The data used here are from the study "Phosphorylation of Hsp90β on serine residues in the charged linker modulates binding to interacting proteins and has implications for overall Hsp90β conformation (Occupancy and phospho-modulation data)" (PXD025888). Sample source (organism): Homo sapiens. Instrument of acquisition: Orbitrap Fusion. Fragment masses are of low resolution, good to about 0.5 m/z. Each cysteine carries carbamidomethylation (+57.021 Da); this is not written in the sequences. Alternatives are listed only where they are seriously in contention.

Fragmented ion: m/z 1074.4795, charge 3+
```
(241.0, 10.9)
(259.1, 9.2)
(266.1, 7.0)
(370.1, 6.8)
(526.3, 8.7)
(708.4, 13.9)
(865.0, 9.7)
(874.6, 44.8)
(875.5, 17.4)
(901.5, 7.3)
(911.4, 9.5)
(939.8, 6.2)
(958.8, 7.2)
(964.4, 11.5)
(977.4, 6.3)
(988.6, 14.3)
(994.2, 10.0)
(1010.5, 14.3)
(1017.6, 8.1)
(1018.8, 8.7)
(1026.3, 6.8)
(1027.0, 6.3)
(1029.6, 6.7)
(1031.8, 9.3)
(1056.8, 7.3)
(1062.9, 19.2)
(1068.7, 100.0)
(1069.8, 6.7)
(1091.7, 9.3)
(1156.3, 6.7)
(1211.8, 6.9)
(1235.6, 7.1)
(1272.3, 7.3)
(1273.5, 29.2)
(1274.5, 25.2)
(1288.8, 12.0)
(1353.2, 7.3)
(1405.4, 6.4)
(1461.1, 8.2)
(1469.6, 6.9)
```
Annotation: 526.3: y4; 977.4: y8; 1235.6: y10 +EE; 901.5: y15^2+; 958.8: y16^2+ +D; 1091.7: y18^2+ +EK[+8.0142]; 1156.3: y19^2+ +E; 1288.8: y21^2+ +K[+8.0142]E; 1353.2: y22^2+ +E; 988.6: y24^3+ +EE; 1031.8: y25^3+ +E; 259.1: b2 +EE; 911.4: b7; 865.0: b14^2+; 994.2: b16^2+ +EE; 1405.4: b23^2+; 1469.6: b24^2+ +E; 266.1: y2-H2O; 1211.8: y20-H2O^2+; 241.0: b2-H2O; 370.1: b3-H2O; 1461.1: b24-NH3^2+ or b24-H2O^2+; 1068.7: parent-H2O^3+
Assignment: EEEEEK[+8.0142]EEEK[+8.0142]DK[+8.0142]GDEEEEGEEK[+8.0142]LEEK[+8.0142] (almost certain, 99%)
Chemical formula: C98[13C]30H201N21[15N]10O63
Theoretical neutral mass: 3220.4187 Da
Mass error: -0.6 ppm
Intensity explained: 55%
Bond coverage: 14 of 25
Organism: Homo sapiens
Stretches of unproven order: K6-E7, E9-K10, K12-D14, G19-K22, E25-K26